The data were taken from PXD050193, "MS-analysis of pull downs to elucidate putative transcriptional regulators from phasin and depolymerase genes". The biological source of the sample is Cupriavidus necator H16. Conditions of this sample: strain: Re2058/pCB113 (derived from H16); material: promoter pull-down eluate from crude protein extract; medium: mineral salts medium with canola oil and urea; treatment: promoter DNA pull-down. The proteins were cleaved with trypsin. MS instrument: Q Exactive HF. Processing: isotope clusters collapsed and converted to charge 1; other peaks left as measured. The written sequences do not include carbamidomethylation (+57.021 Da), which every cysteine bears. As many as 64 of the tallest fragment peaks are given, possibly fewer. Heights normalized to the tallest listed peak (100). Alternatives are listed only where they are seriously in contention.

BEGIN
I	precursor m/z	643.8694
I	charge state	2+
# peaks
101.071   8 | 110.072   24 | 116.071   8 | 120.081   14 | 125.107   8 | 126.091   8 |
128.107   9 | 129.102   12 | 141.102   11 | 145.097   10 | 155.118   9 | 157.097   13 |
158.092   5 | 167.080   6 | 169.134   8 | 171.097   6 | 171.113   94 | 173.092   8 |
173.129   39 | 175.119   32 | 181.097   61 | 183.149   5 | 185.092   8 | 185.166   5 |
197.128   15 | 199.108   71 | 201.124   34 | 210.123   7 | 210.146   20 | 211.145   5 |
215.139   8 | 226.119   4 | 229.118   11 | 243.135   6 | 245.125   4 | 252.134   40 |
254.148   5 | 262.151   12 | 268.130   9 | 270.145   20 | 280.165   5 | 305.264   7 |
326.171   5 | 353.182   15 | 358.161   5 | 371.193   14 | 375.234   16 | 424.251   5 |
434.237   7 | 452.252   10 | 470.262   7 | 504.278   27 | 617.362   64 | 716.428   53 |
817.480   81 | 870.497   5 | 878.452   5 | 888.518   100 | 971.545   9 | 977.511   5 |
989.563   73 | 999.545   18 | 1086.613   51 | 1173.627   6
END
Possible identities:
  LSPTATVIELSR (99%)
Monoisotopic mass: 1285.7242 Da
Precursor error: +0.1 ppm
Matched intensity: 77%
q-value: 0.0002
From protein: Nitrous-oxide reductase (nosZ, Q59105)
Taxon: Cupriavidus necator
Observed mass: 1285.724 Da
Peak assignments: 145.10 -> int TA-CO; 157.10 -> int SP-CO; 158.09 -> y1-NH3; 167.08 -> int SP-H2O; 171.11 -> int PT-CO; 173.09 -> int TA; 173.13 -> a2; 175.12 -> y1; 181.10 -> int PT-H2O; 185.09 -> int SP; 199.11 -> int PT; 201.12 -> b2; 215.14 -> int IE-CO; 243.14 -> int IE; 245.13 -> y2-NH3; 252.13 -> int PTA-H2O; 262.15 -> y2; 270.15 -> int PTA; 280.17 -> b3-H2O; 371.19 -> int PTAT; 375.23 -> y3; 452.25 -> b5-H2O; 470.26 -> b5; 504.28 -> y4; 617.36 -> y5; 716.43 -> y6; 817.48 -> y7; 870.50 -> y8-H2O; 888.52 -> y8; 971.55 -> y9-H2O; 989.56 -> y9; 1086.61 -> y10